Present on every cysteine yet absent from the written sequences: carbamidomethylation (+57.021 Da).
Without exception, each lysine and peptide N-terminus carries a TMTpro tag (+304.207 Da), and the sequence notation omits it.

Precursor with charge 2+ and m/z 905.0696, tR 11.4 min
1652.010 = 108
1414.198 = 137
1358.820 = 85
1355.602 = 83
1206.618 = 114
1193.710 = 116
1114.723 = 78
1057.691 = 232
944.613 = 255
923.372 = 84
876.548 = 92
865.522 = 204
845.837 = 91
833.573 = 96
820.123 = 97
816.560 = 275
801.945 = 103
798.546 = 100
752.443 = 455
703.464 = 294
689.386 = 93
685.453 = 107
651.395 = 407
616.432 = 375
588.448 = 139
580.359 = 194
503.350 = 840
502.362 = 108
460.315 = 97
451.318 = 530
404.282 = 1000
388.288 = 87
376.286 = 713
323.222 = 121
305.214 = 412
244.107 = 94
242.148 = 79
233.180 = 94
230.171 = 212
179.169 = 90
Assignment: VVISLQLTAEK
Match probability: 99%
Calculated mass: 1808.1268 Da
Precursor error: -1.2 ppm
Bond coverage: 10 of 10
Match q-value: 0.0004
Order not fixed by the main ion series: none
Fragment annotation:
int(LQ): 242.148
intact tag: 305.214
a_1: 376.286
b_1: 404.282
y_1: 451.318
b_2: 503.350
y_2: 580.359
b_3: 616.432
y_3: 651.395
b_4-H2O: 685.453
b_4: 703.464
y_4: 752.443
b_5-H2O: 798.546
b_5: 816.560
y_5: 865.522
b_6: 944.613
b_7: 1057.691
y_8: 1193.710
b_10: 1358.820

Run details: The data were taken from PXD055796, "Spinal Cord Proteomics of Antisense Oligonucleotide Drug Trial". organism=Homo sapiens. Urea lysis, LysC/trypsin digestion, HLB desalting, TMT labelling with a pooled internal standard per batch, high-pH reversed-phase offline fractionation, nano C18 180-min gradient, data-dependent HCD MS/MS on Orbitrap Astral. Conditions of this sample: run type: fraction series; material: spinal cord tissue; extract: high-pH reversed-phase peptide fraction; fraction: 28. Digestion enzyme: trypsin. The fragmentation method was HCD, and the measurements were made on Orbitrap Astral.